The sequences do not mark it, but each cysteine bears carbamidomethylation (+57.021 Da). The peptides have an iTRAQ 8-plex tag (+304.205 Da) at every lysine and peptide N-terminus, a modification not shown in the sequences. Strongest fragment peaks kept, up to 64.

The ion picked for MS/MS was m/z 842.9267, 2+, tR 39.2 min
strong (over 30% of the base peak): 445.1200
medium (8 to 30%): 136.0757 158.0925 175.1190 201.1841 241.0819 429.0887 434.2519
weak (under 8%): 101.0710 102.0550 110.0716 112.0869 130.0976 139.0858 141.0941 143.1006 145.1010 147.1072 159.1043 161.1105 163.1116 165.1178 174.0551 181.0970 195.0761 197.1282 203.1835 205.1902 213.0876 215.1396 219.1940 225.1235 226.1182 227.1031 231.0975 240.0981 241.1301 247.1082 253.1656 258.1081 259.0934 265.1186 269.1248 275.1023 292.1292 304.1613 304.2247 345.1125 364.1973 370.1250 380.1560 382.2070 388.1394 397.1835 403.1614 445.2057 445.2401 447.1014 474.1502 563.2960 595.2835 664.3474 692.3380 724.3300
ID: EEELREYQER, probability 99%
Modifications: only the fixed ones
Error: +1.0 ppm
Share of listed intensity explained: 25%
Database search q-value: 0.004
Observed mass: 1683.839 Da
Stretches of unproven order: L4-R5, Y7-Q8
Fragment ions: 101.0710 (immonium Q), 102.0550 (immonium E), 112.0869 (immonium R-17), 136.0757 (immonium Y), 158.0925 (y1-17), 175.1190 (y1), 304.1613 (y2), 434.2519 (b1), 563.2960 (b2), 595.2835 (y4), 664.3474 (a3), 692.3380 (b3), 724.3300 (y5)

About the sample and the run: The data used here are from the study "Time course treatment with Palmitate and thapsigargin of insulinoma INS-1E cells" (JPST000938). Sample from Rattus rattus. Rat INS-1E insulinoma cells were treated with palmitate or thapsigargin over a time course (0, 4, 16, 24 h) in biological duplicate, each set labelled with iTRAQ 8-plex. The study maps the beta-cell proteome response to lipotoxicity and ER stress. Sample conditions: material: INS-1E insulinoma cells; strain: INS-1E. Protease used: trypsin. For these measurements the instrument was LTQ Orbitrap Velos and fragmentation was done by HCD.